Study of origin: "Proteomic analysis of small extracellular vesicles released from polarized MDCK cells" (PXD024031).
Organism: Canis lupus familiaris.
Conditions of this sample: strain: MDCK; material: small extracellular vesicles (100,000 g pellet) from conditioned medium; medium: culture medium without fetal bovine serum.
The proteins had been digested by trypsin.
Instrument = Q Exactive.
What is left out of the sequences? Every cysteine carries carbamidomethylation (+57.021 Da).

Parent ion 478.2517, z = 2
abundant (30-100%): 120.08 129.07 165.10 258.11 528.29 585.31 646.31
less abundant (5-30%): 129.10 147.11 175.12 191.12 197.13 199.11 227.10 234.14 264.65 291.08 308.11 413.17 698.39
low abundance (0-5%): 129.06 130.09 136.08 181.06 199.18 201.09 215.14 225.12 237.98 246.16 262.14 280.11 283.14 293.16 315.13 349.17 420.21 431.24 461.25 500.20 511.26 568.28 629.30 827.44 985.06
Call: GAELGPGQAR, 0.99
Theoretical neutral mass: 954.4883 Da
Precursor error: +0.6 ppm
Explained intensity: 49%
Cleavages seen: 7 of 9
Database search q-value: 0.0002
Taxon: Canis lupus
Precursor neutral mass: 954.489 Da
Explained peaks: b2 (129.07), y1 (175.12), internal AE (201.09), y2 (246.16), b3 (258.11), y5^2 (264.65), internal PGQ (283.14), y6^2 (293.16), y4 (431.24), y5-17 (511.26), y5 (528.29), y6-17 (568.28), y6 (585.31), y7 (698.39), y8 (827.44)